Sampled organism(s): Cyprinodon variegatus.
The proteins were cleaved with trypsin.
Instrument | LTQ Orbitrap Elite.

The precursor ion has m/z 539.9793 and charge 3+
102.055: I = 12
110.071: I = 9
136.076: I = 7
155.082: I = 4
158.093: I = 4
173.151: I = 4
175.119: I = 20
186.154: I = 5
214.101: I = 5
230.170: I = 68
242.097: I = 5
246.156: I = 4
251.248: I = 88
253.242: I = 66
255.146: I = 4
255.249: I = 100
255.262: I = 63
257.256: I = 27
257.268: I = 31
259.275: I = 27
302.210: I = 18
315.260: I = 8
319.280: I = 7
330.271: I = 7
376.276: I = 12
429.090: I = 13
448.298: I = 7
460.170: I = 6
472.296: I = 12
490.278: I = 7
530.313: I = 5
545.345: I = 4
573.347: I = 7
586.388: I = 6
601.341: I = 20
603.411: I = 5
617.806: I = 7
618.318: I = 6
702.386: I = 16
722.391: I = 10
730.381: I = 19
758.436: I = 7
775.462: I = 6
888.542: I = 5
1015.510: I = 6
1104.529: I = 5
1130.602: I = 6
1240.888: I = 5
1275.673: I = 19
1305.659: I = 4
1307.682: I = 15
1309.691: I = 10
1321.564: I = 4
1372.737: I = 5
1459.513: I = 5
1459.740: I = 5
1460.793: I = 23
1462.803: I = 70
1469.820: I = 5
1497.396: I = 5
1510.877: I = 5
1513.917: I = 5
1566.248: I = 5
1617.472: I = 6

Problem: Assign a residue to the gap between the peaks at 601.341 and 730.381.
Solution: A difference of 129.040 is observed; it matches glutamate (E), residue mass 129.043.

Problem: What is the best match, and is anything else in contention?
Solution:
1. [TMT6plex]-IEEELGDK[TMT6plex]AR - confident, 99%

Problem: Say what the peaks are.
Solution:
mz,ion
175.119,y1+
246.156,y2+
603.411,y3+
302.210,y3++
775.462,y5+
888.542,y6+
1275.673,y9+
472.296,b2+
601.341,b3+
730.381,b4+
1015.510,b7+
158.093,y1-NH3+
586.388,y3-NH3+
758.436,y5-NH3+
315.260,a1+
573.347,a3+
702.386,a4+
102.055,E immonium
230.170,cleaved tag

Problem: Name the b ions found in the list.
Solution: b2, b3, b4 and b7.

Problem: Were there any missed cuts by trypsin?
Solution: n = 1; after K8.

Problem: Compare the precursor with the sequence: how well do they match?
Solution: Compared with the calculated m/z (539.9786), the error amounts to +1.3 ppm.

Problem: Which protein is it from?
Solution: phosphopyruvate hydratase (A0A3Q2CIT6), residues 413 to 422; the same sequence is also encoded elsewhere (other genes: 2).